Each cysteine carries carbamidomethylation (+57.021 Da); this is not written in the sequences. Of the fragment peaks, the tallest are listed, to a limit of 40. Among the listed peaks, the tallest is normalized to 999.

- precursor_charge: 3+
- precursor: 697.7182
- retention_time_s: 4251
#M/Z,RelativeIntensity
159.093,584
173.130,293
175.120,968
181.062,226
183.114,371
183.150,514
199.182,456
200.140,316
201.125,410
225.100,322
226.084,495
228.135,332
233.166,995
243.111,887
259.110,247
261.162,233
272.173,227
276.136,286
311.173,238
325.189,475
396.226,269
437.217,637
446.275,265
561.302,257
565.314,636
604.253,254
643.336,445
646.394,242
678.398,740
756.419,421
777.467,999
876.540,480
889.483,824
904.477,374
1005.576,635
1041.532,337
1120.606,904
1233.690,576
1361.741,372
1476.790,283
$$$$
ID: IFQNLNGALDEVVLKFDR
Match probability: 0.99
PTMs: none
Elemental formula: C95H151N25O28
Theoretical neutral mass: 2090.1160 Da
Precursor error: +8.0 ppm
Share of listed intensity explained: 53%
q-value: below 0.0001
Organism: Homo sapiens
Observed mass: 2090.133 Da
Stretches of unproven order: I1-F2, Q3-N6, G7-A8, F16-D17
Interpreted peaks:
175.120  y1
200.140  internal-NL-CO
228.135  internal-NL
233.166  a2
243.111  internal-QN
261.162  b2
276.136  internal-FQ
437.217  y3
565.314  y4
678.398  y5
777.467  y6
876.540  y7
1005.576  y8
1120.606  y9
1233.690  y10
1361.741  y12

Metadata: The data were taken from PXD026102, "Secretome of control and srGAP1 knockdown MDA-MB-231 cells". This sample is of Homo sapiens origin. Recorded for this sample: strain: MDA-MB-231; material: conditioned medium (secretome); health: breast cancer; time: 48 h conditioning. Proteolysis was carried out with trypsin. Instrument | Q Exactive HF.